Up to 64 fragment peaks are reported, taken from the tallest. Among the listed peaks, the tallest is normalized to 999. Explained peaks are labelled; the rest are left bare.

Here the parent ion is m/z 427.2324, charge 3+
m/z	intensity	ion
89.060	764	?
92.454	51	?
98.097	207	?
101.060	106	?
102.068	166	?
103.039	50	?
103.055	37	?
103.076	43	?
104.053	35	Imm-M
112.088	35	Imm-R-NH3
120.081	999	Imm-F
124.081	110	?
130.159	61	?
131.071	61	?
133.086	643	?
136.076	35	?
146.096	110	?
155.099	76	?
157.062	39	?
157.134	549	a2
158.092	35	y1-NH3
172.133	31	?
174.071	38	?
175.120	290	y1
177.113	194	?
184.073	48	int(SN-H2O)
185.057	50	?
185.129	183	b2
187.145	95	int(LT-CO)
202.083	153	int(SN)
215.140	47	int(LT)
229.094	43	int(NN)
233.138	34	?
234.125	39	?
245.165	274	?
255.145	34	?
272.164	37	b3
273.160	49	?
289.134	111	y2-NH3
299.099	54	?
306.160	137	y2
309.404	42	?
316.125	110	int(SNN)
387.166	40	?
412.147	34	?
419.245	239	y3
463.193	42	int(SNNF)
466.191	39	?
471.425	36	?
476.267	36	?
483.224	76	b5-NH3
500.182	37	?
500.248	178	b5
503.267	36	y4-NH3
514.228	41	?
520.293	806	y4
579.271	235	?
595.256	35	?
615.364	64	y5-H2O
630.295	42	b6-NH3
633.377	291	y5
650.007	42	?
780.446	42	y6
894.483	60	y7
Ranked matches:
1. AISNNFLTLMR, firm
Chemical formula: C56H94N16O16S; Error: -0.1 ppm; Matched intensity: 55%; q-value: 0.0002; Observed mass: 1278.675 Da

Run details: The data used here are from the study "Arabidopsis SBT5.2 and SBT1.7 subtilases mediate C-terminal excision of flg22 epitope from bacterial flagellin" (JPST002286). The protease here was trypsin. The spectra come from Q Exactive, and fragmentation was by HCD.